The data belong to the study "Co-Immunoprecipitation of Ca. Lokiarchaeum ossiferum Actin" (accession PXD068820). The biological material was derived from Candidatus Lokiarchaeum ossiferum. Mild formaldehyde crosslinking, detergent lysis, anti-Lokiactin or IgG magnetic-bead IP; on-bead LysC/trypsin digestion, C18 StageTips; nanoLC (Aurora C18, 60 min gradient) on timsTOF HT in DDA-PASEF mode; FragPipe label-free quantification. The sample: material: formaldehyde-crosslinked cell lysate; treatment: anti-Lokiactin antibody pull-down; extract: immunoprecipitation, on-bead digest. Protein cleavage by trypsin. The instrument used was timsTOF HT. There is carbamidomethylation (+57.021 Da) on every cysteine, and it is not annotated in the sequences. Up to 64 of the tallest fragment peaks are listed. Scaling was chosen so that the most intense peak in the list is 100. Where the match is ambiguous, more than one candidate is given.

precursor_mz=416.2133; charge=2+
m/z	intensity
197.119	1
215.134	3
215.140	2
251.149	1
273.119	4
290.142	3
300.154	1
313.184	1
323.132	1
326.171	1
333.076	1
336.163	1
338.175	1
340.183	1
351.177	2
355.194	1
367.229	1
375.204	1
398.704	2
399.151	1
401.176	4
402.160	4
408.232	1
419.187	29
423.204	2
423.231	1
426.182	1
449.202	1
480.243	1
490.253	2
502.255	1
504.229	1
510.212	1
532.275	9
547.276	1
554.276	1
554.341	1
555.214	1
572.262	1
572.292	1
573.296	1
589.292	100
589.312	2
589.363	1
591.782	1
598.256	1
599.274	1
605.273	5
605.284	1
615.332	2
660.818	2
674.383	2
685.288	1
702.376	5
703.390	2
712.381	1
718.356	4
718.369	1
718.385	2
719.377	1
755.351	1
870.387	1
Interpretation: EIGLEDR
Confidence: 0.99
Formula: C34H58N10O14
Bond coverage: 5 of 6
Precursor neutral mass: 830.412 Da
Fragment matches: 215.140 (a2+); 273.119 (y2-NH3+); 290.142 (y2+); 300.154 (b3+); 401.176 (y3-H2O+); 402.160 (y3-NH3+); 419.187 (y3+); 532.275 (y4+); 572.262 (y5-NH3+); 589.292 (y5+); 702.376 (y6+)